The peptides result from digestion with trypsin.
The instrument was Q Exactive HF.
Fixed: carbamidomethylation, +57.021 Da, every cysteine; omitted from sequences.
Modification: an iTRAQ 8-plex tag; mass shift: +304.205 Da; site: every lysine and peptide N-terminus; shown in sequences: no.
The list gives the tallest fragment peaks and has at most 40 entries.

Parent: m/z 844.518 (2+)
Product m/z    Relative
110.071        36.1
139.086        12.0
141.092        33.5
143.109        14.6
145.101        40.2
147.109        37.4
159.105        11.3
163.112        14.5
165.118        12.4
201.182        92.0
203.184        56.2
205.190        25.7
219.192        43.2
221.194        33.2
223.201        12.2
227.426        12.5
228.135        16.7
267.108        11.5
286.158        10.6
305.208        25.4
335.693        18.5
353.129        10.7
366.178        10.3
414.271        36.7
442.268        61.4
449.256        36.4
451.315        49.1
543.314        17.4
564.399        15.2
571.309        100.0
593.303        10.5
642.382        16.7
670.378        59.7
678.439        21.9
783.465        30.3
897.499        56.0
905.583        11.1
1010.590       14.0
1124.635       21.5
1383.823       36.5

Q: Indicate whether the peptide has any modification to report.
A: No reportable modification.

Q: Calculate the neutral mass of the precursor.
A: By the relation M = (m/z − 1.00728) × 2, M is 1687.021 Da.

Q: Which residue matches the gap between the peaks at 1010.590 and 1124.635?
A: The residue mass of asparagine (N) is 114.043, which matches the gap of 114.045.

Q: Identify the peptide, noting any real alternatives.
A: HEVININLK (confidence 0.99)

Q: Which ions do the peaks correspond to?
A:
- 451.315: y1 +K
- 564.399: y2 +L
- 678.439: y3 +N
- 905.583: y5 +NI
- 442.268: b1 +H
- 571.309: b2 +E
- 670.378: b3 +V
- 783.465: b4 +I
- 897.499: b5 +N
- 449.256: b5^2
- 1010.590: b6 +I
- 1124.635: b7 +N
- 414.271: a1
- 543.314: a2
- 642.382: a3
- 228.135: internal-IN
- 110.071: imm. H
- 305.208: cleaved tag

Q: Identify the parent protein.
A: Glutathione S-transferase omega (LOC102189370, A0A452F9C0), residues 49 to 57; it is shared, with other genes numbering 3.

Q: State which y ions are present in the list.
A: y1, y2, y3 and y5.